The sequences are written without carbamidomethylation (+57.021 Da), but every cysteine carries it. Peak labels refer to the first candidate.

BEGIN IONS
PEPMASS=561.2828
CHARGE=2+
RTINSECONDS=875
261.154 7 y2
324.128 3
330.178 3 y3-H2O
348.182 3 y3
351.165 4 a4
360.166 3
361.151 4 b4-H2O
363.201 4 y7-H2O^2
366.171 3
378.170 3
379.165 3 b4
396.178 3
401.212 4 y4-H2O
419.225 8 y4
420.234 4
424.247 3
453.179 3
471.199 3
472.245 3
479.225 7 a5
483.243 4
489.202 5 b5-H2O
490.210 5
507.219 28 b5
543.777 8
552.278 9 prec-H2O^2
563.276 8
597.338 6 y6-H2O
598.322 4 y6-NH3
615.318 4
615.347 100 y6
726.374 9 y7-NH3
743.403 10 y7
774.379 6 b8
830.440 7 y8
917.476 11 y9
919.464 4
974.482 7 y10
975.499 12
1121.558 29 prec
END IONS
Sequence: FGSSQPVASNK, probability 99%
Molecular formula: C48H76N14O17; Error: -0.2 ppm; Share of listed intensity explained: 78%; Precursor neutral mass: 1120.551 Da; Cleavage: one end was not made by the enzyme; Residues whose order the peaks leave open: P6-V7, N10-K11

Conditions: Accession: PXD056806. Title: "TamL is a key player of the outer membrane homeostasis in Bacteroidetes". The material is from Flavobacterium johnsoniae. Sample details: medium: CYE medium. Protease: trypsin. Source instrument: timsTOF Pro.